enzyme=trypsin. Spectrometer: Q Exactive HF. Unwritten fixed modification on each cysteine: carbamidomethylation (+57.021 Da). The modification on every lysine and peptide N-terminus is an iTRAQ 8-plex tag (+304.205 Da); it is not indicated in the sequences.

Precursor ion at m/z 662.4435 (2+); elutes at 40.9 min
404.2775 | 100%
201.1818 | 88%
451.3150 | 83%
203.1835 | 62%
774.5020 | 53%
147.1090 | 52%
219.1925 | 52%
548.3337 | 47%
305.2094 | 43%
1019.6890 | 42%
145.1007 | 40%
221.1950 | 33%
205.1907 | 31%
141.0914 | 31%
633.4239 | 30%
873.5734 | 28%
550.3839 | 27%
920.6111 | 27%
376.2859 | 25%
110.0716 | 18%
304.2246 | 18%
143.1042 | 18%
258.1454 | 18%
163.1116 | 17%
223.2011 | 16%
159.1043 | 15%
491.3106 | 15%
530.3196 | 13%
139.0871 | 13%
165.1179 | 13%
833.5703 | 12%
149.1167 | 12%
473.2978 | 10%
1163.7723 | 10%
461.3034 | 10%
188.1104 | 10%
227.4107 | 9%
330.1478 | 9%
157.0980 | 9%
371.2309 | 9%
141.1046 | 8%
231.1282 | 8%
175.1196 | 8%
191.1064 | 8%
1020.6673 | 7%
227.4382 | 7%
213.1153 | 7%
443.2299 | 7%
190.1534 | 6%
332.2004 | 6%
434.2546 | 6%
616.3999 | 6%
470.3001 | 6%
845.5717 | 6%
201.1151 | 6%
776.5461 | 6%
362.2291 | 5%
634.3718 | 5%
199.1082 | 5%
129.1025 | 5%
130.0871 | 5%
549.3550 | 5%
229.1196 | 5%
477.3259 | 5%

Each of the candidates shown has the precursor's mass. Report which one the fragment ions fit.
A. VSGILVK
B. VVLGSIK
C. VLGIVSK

The answer is A. Matched b and y ions by option: 10 for A, 4 for B and 4 for C.

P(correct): 95%
Matched peaks: 404.2775 (b1); 451.3150 (y1); 774.5020 (b5); 548.3337 (b3); 305.2094 (whole tag); 873.5734 (b6); 550.3839 (y2); 920.6111 (y6); 376.2859 (a1); 258.1454 (int SGI); 491.3106 (b2); 530.3196 (b3-H2O); 833.5703 (y5); 473.2978 (b2-H2O); 845.5717 (a6); 776.5461 (y4)